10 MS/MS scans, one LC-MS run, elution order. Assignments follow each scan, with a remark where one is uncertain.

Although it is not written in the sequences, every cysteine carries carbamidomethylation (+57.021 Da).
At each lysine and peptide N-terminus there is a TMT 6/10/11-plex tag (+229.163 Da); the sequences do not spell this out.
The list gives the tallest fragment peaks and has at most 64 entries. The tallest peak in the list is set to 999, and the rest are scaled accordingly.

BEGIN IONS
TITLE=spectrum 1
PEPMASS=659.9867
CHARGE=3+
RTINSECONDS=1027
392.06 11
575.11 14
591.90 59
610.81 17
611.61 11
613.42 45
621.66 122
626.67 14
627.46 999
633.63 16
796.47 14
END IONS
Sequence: AGS(ph)RDAAQERPSGPGGR
Reliability: 60%
Measured neutral mass: 1976.938 Da
Peaks accounted for:
591.90 y12^2+

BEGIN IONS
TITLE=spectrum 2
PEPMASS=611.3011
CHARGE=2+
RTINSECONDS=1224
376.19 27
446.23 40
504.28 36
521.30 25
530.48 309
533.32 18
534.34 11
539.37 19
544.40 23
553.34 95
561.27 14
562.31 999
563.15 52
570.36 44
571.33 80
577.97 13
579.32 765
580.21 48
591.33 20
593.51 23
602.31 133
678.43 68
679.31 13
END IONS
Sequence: M(ox)S(ph)SSGAK
Reliability: 95%
Modifications: oxidation on M1 and phosphorylation on S2 | Protein's organism: Mus musculus | Measured neutral mass: 1220.588 Da
Peaks accounted for:
376.19 y1
504.28 y3
678.43 y5
446.23 b2-H3PO4
533.32 b3-H3PO4
562.31 p-H3PO4^2+
602.31 p-H2O^2+
679.31 y5 iso1

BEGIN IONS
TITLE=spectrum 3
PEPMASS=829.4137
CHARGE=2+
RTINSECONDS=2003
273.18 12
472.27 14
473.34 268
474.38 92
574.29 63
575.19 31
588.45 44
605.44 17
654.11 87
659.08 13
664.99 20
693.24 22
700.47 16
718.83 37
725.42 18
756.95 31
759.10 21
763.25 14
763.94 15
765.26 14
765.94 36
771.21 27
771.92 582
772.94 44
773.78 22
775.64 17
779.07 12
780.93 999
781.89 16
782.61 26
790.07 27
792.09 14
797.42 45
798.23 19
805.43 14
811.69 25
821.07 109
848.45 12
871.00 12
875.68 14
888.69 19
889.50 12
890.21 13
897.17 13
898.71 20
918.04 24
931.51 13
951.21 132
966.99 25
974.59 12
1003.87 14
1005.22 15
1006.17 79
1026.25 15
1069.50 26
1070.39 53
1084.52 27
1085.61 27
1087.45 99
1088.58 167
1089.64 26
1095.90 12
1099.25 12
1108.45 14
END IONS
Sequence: QTDAQSASS(ph)PK
Reliability: 75%
Close rivals: QTDAQSAS(ph)SPK (15%)
The peaks do not settle the modification site.
Protein's organism: Mus musculus | Measured neutral mass: 1656.813 Da
Peaks accounted for (top candidate):
473.34 y2
1084.52 y8
574.29 b3
700.47 y5-H3PO4
1087.45 b9-H3PO4
474.38 y2 iso1
575.19 b3 iso1

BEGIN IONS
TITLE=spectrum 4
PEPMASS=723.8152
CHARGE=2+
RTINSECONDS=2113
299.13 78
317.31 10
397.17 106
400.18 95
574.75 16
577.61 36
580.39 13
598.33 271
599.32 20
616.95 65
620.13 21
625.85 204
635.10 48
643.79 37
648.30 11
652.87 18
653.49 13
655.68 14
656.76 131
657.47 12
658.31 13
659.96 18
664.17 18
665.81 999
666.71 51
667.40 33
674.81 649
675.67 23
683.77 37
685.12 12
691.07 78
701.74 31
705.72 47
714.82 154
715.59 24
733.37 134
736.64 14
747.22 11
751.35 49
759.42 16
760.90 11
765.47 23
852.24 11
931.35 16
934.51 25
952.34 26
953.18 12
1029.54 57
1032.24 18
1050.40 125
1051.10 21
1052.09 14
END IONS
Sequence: S(ph)PTSS(ph)PTPQR
Reliability: 85%
Close rivals: S(ph)PTS(ph)SPTPQR (10%)
The peaks do not settle the modification site.
Modifications: phosphorylation on S1 and phosphorylation on S5 | Protein's organism: Mus musculus | Measured neutral mass: 1445.616 Da
Peaks accounted for (top candidate):
400.18 y3
598.33 y5
765.47 y6
1050.40 y9
397.17 b1
667.40 y6-H3PO4
952.34 y9-H3PO4
751.35 b5-H3PO4
1029.54 b7-H2O
674.81 p-H3PO4^2+
714.82 p-H2O^2+
599.32 y5 iso1
953.18 y9-H3PO4 iso1

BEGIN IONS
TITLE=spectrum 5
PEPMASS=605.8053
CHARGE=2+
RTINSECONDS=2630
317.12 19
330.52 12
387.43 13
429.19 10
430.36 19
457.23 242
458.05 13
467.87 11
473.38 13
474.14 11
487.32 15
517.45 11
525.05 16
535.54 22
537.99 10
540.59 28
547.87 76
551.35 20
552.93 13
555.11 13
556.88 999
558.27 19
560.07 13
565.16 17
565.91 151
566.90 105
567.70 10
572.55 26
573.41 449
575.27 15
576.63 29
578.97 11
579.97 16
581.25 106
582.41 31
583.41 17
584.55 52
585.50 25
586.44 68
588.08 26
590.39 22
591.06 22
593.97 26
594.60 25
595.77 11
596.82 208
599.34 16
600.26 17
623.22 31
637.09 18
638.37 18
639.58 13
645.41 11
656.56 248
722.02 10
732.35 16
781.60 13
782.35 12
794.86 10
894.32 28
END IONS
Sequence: TGS(ph)PELAAR
Reliability: 90%
Close rivals: T(ph)GSPELAAR (5%)
The peaks do not settle the modification site.
Modifications: phosphorylation on S3 | Protein's organism: Mus musculus | Measured neutral mass: 1209.596 Da
Peaks accounted for (top candidate):
656.56 y6
894.32 b6
457.23 b3-H3PO4
556.88 p-H3PO4^2+
596.82 p-H2O^2+
458.05 b3-H3PO4 iso1

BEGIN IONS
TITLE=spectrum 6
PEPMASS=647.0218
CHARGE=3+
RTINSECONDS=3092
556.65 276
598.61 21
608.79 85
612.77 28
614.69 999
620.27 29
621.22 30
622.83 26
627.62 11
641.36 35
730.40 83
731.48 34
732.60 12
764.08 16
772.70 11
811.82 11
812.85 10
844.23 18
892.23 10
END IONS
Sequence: SPAEAKS(ph)PGEAK
Reliability: 80%
Close rivals: S(ph)PAEAKSPGEAK (5%)
The peaks do not settle the modification site.
Protein's organism: Mus musculus | Measured neutral mass: 1938.044 Da
Peaks accounted for (top candidate):
730.40 y5
556.65 b7-H3PO4^2+
614.69 p-H3PO4^3+
641.36 p-H2O^3+
731.48 y5 iso1

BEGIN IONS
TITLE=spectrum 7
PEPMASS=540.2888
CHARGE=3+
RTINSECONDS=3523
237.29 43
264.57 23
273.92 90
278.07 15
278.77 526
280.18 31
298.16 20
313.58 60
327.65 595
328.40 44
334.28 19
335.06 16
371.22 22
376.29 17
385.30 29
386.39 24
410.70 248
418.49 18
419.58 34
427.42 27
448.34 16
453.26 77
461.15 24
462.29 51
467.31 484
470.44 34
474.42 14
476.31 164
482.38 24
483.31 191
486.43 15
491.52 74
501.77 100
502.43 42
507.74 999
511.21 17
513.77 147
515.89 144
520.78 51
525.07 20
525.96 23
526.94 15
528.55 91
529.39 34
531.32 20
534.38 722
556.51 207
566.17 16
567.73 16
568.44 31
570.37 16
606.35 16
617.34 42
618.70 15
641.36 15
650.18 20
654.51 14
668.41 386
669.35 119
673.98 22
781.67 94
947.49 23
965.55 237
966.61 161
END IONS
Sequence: SRT(ph)PSLPTPPTR
Reliability: 85%
Close rivals: S(ph)RTPSLPTPPTR (10%)
The peaks do not settle the modification site.
Modifications: phosphorylation on T3 | Protein's organism: Mus musculus | Measured neutral mass: 1617.845 Da
Peaks accounted for (top candidate):
470.44 y4
668.41 y6
781.67 y7
965.55 y9
483.31 y9^2+
237.29 b2^2+
453.26 y4-NH3
556.51 b3-H3PO4
278.77 b3-H3PO4^2+
427.42 b6-H3PO4^2+
467.31 b6-H2O^2+
515.89 b7-H2O^2+
673.98 b11-H3PO4^2+
327.65 b3^2+ or b4-H3PO4^2+
507.74 p-H3PO4^3+
534.38 p-H2O^3+
669.35 y6 iso1
966.61 y9 iso1

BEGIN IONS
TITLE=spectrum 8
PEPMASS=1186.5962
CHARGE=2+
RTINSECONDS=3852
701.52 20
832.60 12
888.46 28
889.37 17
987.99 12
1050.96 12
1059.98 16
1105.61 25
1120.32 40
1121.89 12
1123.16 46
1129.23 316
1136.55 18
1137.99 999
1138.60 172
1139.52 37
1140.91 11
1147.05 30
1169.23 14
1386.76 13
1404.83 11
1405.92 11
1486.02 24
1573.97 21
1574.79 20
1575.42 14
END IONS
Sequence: ASS(ph)EDTLNKPGSASSGVAR
Reliability: 30%
Close rivals: AS(ph)SEDTLNKPGSASSGVAR (25%)
The peaks do not settle the modification site.
Measured neutral mass: 2371.178 Da
Peaks accounted for (top candidate):
888.46 y10
1573.97 y14
701.52 b5-H3PO4
1386.76 b9-H3PO4
1137.99 p-H3PO4^2+
889.37 y10 iso1
1574.79 y14 iso1

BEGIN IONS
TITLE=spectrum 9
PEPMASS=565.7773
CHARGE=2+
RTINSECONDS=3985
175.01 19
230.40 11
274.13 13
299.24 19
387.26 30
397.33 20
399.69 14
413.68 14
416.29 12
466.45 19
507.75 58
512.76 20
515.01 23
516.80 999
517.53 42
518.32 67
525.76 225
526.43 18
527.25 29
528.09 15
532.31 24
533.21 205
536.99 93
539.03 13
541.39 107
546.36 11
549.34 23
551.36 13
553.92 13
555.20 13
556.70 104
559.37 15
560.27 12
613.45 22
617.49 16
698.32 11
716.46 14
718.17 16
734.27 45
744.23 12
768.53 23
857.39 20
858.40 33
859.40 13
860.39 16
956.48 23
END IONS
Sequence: S(ph)SEMLVR
Reliability: 95%
Modifications: phosphorylation on S1 | Protein's organism: Mus musculus | Measured neutral mass: 1129.540 Da
Peaks accounted for:
387.26 y3
518.32 y4
734.27 y6
613.45 b3
956.48 b6
858.40 b6-H3PO4
516.80 p-H3PO4^2+
556.70 p-H2O^2+
859.40 b6-H3PO4 iso1

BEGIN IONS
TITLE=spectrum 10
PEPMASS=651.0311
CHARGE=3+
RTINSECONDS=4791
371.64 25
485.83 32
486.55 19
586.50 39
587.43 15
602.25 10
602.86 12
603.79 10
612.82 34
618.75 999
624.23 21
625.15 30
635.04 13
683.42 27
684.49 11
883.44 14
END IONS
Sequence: QS(ph)NIQTLDRPIK
Reliability: 55%
Close rivals: QSNIQT(ph)LDRPIK (35%)
The peaks do not settle the modification site.
Protein's organism: Mus musculus | Measured neutral mass: 1950.071 Da
Peaks accounted for (top candidate):
586.50 y3
371.64 y4^2+
485.83 y6^2+
883.44 b6-H3PO4
618.75 p-H3PO4^3+
587.43 y3 iso1

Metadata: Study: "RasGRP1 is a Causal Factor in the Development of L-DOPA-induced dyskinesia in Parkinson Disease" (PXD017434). Species: Mus musculus. Striatum lysed in RIPA, acetone precipitated, reduced/alkylated, trypsin digested, TMT labelled and pooled; phosphopeptides enriched with Fe-NTA; nanoLC on PepMap C18 (240 min gradient), Orbitrap Fusion SPS-MS3. Sample details: material: striatum; treatment: L-DOPA; extract: phosphopeptide enrichment (Fe-NTA). The proteins were cleaved with trypsin. The peptide ions were fragmented by CID; the mass spectrometer was Orbitrap Fusion. Fragments were measured at unit resolution, so match them within 0.5 m/z.